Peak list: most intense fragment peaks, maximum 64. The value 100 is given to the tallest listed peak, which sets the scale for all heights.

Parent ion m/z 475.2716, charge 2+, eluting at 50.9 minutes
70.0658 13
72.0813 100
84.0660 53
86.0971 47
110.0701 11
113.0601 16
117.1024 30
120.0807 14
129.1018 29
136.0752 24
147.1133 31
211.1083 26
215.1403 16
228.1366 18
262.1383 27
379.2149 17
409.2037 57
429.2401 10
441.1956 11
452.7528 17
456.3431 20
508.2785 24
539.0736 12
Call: VQTLVFDK 0.70; alternatively VQTIVFDK 0.30
The I/L forms fit the peaks equally well.
Measured neutral mass: 948.529 Da
Identified fragments (best match):
imm V: 72.0813
imm L/I: 86.0971
imm F: 120.0807
y1-H2O: 129.1018
y1: 147.1133
b2-NH3: 211.1083
TL internal: 215.1403
b2: 228.1366
y2: 262.1383
y3: 409.2037
y4: 508.2785

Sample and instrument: The sample material stems from Streptococcus pneumoniae TIGR4. The study checks for ribosomal protein bL27 and its N-terminal processing in purified 70S ribosomes of Streptococcus pneumoniae. Ribosomes from wild-type TIGR4 are compared with those from a TIGR4 mutant lacking the Prp protease, one run each. Sample details: strain: TIGR4; material: purified 70S ribosome; genotype: wild type; extract: in-gel trypsin digest, three gel slices. Enzyme: trypsin. The peptides were measured on Q Exactive HF.